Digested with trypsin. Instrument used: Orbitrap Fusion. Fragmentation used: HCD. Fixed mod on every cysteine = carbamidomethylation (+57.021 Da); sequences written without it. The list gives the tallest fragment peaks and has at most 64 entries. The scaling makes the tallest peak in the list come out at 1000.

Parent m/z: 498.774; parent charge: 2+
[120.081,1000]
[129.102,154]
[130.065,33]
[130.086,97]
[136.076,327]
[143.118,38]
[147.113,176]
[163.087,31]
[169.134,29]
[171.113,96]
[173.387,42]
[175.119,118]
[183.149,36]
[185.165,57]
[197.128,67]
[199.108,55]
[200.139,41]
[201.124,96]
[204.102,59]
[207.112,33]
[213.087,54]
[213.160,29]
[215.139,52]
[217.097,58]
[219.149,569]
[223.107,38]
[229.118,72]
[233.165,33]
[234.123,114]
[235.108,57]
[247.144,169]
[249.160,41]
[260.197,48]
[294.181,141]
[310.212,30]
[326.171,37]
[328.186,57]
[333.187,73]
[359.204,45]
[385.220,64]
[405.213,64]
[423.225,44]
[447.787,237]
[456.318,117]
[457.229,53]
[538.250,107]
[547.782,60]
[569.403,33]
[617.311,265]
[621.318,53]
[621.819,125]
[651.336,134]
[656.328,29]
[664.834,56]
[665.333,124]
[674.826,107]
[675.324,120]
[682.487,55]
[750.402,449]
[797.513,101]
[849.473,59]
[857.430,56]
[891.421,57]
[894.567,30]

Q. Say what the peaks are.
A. {"immonium F": 120.081, "a2": 219.149, "y6": 750.402, "y1": 147.113, "b2": 247.144, "y1-18": 129.102, "y2": 294.181, "y5": 651.336, "y4": 538.250, "y1-17": 130.086, "int. ID-28": 201.124, "int. ID": 229.118, "y3-18": 405.213, "y7": 849.473, "int. VI-28": 185.165, "int. VID": 328.186, "int. VIDE": 457.229, "y3": 423.225, "y5^2+": 326.171, "int. VI": 213.160}

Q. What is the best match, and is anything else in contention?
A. FVVIDEFK - 0.99

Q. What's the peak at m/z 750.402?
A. m/z 750.402 is labelled y6, which refers to the last 6 residues (VIDEFK), charge 1+.

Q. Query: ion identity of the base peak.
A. For m/z 120.081, the assignment is immonium F: the immonium ion of phenylalanine.